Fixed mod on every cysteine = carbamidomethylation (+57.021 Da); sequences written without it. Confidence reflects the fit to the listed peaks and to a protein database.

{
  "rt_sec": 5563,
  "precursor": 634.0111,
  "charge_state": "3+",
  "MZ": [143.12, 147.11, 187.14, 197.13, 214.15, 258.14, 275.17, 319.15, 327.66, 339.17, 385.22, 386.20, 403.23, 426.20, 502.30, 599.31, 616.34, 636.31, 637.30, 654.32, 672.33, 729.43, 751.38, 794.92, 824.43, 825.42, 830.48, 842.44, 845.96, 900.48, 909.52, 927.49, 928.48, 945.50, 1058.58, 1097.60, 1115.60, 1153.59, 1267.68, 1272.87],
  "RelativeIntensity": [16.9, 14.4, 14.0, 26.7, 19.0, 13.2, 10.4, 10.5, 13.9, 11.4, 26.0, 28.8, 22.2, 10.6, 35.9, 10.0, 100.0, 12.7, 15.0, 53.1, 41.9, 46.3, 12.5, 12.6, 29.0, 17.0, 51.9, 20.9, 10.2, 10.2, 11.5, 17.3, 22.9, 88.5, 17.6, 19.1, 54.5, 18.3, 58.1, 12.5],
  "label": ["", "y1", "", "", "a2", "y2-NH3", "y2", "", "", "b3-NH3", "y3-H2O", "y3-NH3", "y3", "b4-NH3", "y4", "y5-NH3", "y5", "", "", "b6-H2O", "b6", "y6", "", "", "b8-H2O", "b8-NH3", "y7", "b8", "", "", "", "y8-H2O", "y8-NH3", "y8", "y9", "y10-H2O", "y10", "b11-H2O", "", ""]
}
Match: QINSQTLGLDTLNVQQK (high)
Intensity explained: 77%
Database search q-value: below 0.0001
Observed mass: 1899.011 Da
Order not shown by the fragments: Q1-T6

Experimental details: Source species: Salmonella enterica subsp. enterica serovar Typhimurium str. 14028S. Sample conditions: strain: 14028s (NCTC 12023); genotype: wild type; material: whole cell lysate; treatment: growth temperature 20 °C; medium: LB medium. Digestion of the proteins employed trypsin. MS/MS acquired on Q Exactive.